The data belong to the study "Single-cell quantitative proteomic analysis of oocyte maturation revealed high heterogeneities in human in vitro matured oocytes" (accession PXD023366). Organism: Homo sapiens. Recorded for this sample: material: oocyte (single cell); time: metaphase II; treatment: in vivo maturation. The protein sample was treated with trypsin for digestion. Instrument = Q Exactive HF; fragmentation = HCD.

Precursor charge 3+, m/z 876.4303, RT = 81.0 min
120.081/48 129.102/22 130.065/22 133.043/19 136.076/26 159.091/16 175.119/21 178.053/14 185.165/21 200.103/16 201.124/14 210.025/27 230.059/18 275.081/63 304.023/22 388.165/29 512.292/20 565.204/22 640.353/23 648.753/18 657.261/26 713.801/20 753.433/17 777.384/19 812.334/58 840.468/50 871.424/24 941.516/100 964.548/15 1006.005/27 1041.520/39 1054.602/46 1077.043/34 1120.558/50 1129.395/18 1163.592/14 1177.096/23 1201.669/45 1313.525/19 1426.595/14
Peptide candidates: {"C[+57.0215]NLSAASC[+57.0215]QDLALFLTSIQHVTR plus a sodium ion in place of a proton (+21.982 Da), site not determined": 0.90}
Organism: Homo sapiens; Measured neutral mass: 2626.269 Da
Fragment assignments:
120.081/48 [imm F] 129.102/22 [?] 130.065/22 [?] 133.043/19 [a1] 136.076/26 [?] 159.091/16 [?] 175.119/21 [y1] 178.053/14 [?] 185.165/21 [?] 200.103/16 [?] 201.124/14 [internal LS] 210.025/27 [?] 230.059/18 [?] 275.081/63 [b2] 304.023/22 [?] 388.165/29 [b3] 512.292/20 [y4] 565.204/22 [?] 640.353/23 [y5] 648.753/18 [?] 657.261/26 [?] 713.801/20 [?] 753.433/17 [y6] 777.384/19 [?] 812.334/58 [?] 840.468/50 [y7] 871.424/24 [?] 941.516/100 [y8] 964.548/15 [?] 1006.005/27 [y17++] 1041.520/39 [y18++] 1054.602/46 [y9] 1077.043/34 [y19++] 1120.558/50 [y20++] 1129.395/18 [b10] 1163.592/14 [?] 1177.096/23 [y21++] 1201.669/45 [y10] 1313.525/19 [b12] 1426.595/14 [b13]